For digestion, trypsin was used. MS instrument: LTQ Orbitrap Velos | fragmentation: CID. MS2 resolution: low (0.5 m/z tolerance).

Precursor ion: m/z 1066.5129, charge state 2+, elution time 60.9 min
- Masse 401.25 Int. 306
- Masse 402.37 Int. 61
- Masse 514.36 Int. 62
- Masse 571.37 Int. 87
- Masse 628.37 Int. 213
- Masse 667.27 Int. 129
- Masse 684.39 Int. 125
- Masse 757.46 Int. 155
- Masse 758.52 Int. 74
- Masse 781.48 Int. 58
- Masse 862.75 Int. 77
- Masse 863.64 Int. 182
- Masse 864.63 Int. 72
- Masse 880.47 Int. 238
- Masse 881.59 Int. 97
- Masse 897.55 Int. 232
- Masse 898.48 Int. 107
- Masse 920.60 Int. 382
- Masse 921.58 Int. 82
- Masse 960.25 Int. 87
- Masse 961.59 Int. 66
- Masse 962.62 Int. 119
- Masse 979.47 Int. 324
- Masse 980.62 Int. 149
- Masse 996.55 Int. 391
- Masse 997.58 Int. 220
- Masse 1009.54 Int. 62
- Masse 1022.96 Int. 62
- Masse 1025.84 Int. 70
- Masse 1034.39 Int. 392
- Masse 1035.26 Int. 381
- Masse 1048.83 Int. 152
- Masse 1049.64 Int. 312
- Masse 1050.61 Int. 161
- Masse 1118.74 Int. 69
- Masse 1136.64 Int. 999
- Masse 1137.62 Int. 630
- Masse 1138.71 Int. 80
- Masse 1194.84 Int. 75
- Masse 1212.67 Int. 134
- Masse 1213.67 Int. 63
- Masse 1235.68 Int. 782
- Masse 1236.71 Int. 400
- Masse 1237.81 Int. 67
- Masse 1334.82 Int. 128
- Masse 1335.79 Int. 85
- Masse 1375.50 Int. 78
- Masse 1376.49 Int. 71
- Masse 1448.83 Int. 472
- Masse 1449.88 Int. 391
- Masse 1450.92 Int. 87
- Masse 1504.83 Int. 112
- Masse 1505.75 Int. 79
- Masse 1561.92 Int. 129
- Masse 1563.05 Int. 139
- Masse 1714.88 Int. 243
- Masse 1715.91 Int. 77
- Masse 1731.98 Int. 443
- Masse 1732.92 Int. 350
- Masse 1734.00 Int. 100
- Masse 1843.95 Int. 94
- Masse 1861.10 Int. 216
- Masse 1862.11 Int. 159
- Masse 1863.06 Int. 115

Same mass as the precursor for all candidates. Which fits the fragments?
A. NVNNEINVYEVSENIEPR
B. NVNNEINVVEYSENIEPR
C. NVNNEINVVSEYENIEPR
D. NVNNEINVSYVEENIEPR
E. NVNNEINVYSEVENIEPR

C. Series b and y, matched ions: 18 for A, 20 for B, 23 for C, 18 for D and 18 for E.

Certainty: 0.99
Fragment annotation: 1136.64 y9; 1235.68 y10; 1137.62 y9 iso1; 1448.83 y12; 1731.98 b15; 1236.71 y10 iso1; 1449.88 y12 iso1; 996.55 b9; 920.60 y7; 1732.92 b15 iso1; 1049.64 y8; 401.25 y3; 1714.88 b15-17; 880.47 b8-17; 897.55 b8; 997.58 b9 iso1; 1861.10 b16; 628.37 y5; 1050.61 y8 iso1; 1862.11 b16 iso1; 757.46 y6; 1563.05 y13 iso1; 1212.67 b11; 667.27 b6-17; 1561.92 y13; 1334.82 y11; 684.39 b6; 1504.83 b13; 898.48 b8 iso1; 881.59 b8-17 iso1; 1843.95 b16-17; 571.37 b5; 960.25 y16^2; 1335.79 y11 iso1; 921.58 y7 iso1; 1505.75 b13 iso1; 1375.50 b12; 1715.91 b15-17 iso1; 1194.84 b11-18; 758.52 y6 iso1; 1376.49 b12 iso1; 1118.74 y9-18; 1213.67 b11 iso1; 514.36 y4; 1009.54 y17^2; 402.37 y3 iso1; 781.48 b7-17